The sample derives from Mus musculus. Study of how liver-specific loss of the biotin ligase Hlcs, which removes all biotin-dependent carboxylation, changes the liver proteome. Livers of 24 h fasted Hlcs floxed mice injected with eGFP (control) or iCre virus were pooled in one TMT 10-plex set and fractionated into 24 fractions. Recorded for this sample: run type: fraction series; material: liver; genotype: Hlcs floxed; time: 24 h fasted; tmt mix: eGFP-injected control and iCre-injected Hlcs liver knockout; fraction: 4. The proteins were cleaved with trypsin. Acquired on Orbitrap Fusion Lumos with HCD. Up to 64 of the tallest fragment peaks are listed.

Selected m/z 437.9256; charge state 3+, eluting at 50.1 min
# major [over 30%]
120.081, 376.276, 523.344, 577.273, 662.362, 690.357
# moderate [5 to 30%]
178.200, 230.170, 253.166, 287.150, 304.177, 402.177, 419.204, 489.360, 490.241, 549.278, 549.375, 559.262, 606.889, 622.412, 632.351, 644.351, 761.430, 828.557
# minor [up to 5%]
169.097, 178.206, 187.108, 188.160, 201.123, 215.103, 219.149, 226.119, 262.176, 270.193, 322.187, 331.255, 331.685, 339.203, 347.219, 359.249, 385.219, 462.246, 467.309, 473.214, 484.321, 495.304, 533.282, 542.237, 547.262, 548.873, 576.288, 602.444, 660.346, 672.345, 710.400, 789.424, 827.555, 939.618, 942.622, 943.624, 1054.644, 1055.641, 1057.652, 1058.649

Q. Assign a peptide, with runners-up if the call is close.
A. FRDASLVFK(tmt), probability 99%

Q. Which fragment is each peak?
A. 120.081 imm F | 201.123 int. SL | 230.170 cleaved tag | 262.176 y2 2+ | 287.150 b2-NH3 | 304.177 b2 | 359.249 y1-NH3 | 376.276 y1 | 402.177 b3-NH3 | 419.204 b3 | 462.246 a4 | 473.214 b4-NH3 | 490.241 b4 | 523.344 y2 | 549.278 a5 | 559.262 b5-H2O | 577.273 b5 | 622.412 y3 | 662.362 a6 | 672.345 b6-H2O | 690.357 b6 | 761.430 a7 | 789.424 b7

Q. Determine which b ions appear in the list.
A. b2, b3, b4, b5, b6 and b7.

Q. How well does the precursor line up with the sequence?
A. Using the theoretical m/z of 437.9256, one obtains an error of 0.0 ppm.

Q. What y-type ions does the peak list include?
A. y1, y2 and y3.